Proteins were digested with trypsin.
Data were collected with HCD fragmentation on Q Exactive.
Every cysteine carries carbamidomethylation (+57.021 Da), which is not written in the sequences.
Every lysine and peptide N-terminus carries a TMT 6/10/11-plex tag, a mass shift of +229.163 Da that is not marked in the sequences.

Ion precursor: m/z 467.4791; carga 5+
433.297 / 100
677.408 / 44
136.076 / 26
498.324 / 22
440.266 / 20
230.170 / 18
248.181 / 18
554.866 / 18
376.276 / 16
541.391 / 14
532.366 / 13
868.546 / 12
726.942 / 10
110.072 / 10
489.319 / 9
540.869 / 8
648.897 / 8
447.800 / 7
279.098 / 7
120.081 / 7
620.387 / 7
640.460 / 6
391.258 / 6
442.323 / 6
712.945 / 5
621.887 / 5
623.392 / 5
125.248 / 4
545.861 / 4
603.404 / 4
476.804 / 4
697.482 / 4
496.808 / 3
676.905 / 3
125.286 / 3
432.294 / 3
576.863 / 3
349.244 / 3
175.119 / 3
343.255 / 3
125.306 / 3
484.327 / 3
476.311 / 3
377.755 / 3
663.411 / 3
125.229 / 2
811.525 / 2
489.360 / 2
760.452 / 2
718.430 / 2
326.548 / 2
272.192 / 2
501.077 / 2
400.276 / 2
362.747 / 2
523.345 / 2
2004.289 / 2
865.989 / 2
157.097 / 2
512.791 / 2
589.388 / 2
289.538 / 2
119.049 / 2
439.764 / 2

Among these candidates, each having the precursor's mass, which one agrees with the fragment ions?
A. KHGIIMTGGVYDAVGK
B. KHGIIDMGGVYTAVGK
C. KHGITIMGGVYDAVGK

C fits best.

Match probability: 99%
Marked peaks: 376.276 = y1, 433.297 = y2, 532.366 = y3, 603.404 = y4, 718.430 = y5, 362.747 = b2^2, 391.258 = b3^2, 447.800 = b4^2, 498.324 = b5^2, 554.866 = b6^2, 620.387 = b7^2, 648.897 = b8^2, 677.408 = b9^2, 726.942 = b10^2, 865.989 = b12^2, 489.319 = b5-H2O^2, 545.861 = b6-H2O^2, 157.097 = int. GV, 279.098 = int. YD, 110.072 = imm. H, 136.076 = imm. Y, 230.170 = cleaved tag